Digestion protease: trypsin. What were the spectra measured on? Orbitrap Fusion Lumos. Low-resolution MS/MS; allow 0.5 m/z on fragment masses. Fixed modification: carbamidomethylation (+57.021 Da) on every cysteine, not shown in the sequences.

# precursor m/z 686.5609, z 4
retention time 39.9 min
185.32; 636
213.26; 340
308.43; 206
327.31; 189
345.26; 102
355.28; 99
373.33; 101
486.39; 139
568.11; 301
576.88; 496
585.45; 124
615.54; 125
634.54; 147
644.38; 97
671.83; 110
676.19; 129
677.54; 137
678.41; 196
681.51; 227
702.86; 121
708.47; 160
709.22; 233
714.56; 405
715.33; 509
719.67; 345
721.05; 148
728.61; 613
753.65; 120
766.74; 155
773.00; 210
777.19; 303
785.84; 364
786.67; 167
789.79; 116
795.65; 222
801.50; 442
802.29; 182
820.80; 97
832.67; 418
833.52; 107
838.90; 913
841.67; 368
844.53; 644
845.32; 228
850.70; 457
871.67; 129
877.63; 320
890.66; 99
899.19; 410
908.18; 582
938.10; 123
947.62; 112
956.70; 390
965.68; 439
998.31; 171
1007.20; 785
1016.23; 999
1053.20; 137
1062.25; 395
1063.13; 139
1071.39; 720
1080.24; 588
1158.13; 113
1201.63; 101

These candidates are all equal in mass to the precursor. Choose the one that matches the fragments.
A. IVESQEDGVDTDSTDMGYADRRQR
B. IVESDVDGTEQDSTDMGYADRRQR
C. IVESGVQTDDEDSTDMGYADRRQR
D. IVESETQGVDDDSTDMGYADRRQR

C = IVESGVQTDDEDSTDMGYADRRQR. b and y ions matched: 13 for A, 13 for B, 22 for C and 13 for D.

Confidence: 0.99
Matched peaks: {"a2": 185.32, "b2": 213.26, "y4^2": 308.43, "b5": 486.39, "y9^2": 576.88, "b6": 585.45, "y4": 615.54, "y10^2": 634.54, "y12^2": 728.61, "y19^3": 753.65, "y13^2": 785.84, "y6": 801.50, "y22^3": 844.53, "y14^2": 850.70, "y23^3": 877.63, "b17^2": 890.66, "y15^2": 908.18, "y16^2": 965.68, "y17^2": 1016.23, "y18^2": 1080.24, "y20^2": 1158.13, "y21^2": 1201.63}